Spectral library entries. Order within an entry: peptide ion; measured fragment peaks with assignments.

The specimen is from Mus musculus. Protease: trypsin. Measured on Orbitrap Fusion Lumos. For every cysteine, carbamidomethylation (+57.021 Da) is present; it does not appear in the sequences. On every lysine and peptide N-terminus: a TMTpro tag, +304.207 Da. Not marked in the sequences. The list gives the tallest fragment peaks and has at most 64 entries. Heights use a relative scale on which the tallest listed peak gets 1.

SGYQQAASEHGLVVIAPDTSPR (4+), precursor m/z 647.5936
- 101.071/0.064 "imm(Q)"
- 110.072/0.124 "imm(H)"
- 136.076/0.588 "imm(Y)"
- 175.120/0.120 "y1"
- 185.092/0.107 "int. SP"
- 212.141/0.053
- 213.088/0.128 "int. PD"
- 230.172/0.078
- 255.146/0.254 "y2-17"
- 272.173/0.110 "y2"
- 292.131/0.069 "int. YQ"
- 305.215/0.053 "whole tag"
- 308.126/0.074
- 323.227/0.403
- 325.152/0.045
- 327.667/0.070 "y6-18(2+)"
- 336.671/0.417 "y6(2+)"
- 359.206/0.099 "y3"
- 436.181/0.049
- 451.323/0.089
- 460.254/0.815 "y4"
- 484.744/0.050
- 485.771/0.052
- 533.830/0.049
- 535.802/0.052
- 548.775/0.068
- 549.799/0.046
- 557.278/0.104
- 575.281/0.532 "y5"
- 591.321/0.051
- 599.833/0.045
- 605.317/0.067
- 613.827/0.057
- 638.817/0.057
- 654.328/0.047 "y6-18"
- 655.307/0.055 "y6-17"
- 663.364/0.065
- 668.336/0.105
- 672.334/1.000 "y6"
- 682.335/0.091 "b10(2+)"
- 695.360/0.043
- 696.849/0.077
- 702.331/0.097 "b11-17(2+)"
- 710.846/0.497 "b11(2+)"
- 743.371/0.250 "y7"
- 744.884/0.072
- 753.390/0.306
- 758.876/0.062 "b12-17(2+)"
- 767.389/0.471 "b12(2+)"
- 773.405/0.041
- 794.417/0.053
- 802.924/0.162
- 808.416/0.057 "b13-17(2+)"
- 816.923/0.382 "b13(2+)"
- 856.452/0.107 "y8"
- 866.459/0.122 "b14(2+)"
- 867.448/0.042
- 955.531/0.043 "y9"
- 970.538/0.043
- 1069.599/0.046
- 1133.578/0.074
- 1138.603/0.181
- 1139.605/0.259
- 1226.608/0.046 "b9"
Conf.: very strong

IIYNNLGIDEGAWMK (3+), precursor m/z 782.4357
- 120.081/0.407
- 136.077/0.356 "imm(Y)"
- 148.412/0.204
- 159.093/0.247 "imm(W)"
- 230.171/0.334
- 270.416/0.257
- 278.111/0.216
- 349.909/0.275
- 418.302/0.634 "b1"
- 451.321/1.000 "y1"
- 461.774/0.345
- 498.640/0.190
- 531.384/0.800 "b2"
- 582.363/0.868 "y2"
- 633.356/0.360
- 694.455/0.564 "b3"
- 745.445/0.278
- 746.442/0.663
- 768.438/0.413 "y3"
- 774.095/0.254
- 808.496/0.323 "b4"
- 896.500/0.226 "y5"
- 922.538/0.562 "b5"
- 1020.753/0.247
- 1092.638/0.304 "b7"
- 1317.551/0.303
- 1426.110/0.216
Conf.: very strong

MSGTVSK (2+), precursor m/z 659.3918
- 110.072/0.160
- 138.339/0.048
- 173.150/0.081
- 175.120/0.099
- 179.170/0.086
- 202.121/0.041
- 229.168/0.039
- 230.171/0.588
- 233.181/0.229
- 248.197/0.044
- 274.688/0.039
- 288.204/0.174
- 290.064/0.039
- 295.200/0.050
- 305.216/0.406 "whole tag"
- 309.189/0.039
- 323.223/0.093
- 376.253/0.068
- 382.231/0.047
- 388.291/0.132
- 408.262/0.153 "a1"
- 435.255/0.094
- 436.258/0.397 "b1"
- 447.288/0.040
- 450.320/0.087
- 451.322/0.377 "y1"
- 495.299/0.068 "a2"
- 523.288/0.167 "b2"
- 537.352/0.096
- 538.354/0.549 "y2"
- 546.853/0.040
- 566.343/0.072
- 580.310/0.149 "b3"
- 637.422/0.178 "y3"
- 653.365/0.167 "a4"
- 680.359/0.068
- 681.359/0.490 "b4"
- 727.398/0.071
- 736.405/0.063
- 738.465/0.058 "y4"
- 751.445/0.053
- 752.436/0.149 "a5"
- 762.421/0.103 "b5-18"
- 779.441/0.090
- 780.425/0.353 "b5"
- 795.493/0.142 "y5"
- 838.487/0.065
- 866.456/0.075
- 867.463/0.131 "b6"
- 882.522/0.317 "y6"
- 885.471/0.074
- 994.536/0.060
- 1012.574/0.046
- 1013.572/0.131
- 1085.606/0.048
- 1088.626/0.116
- 1137.651/0.054
- 1143.639/0.141
- 1145.660/0.050
- 1155.652/0.535
- 1156.639/0.424
- 1160.661/0.205
- 1161.652/0.790
- 1162.656/1.000
Conf.: very strong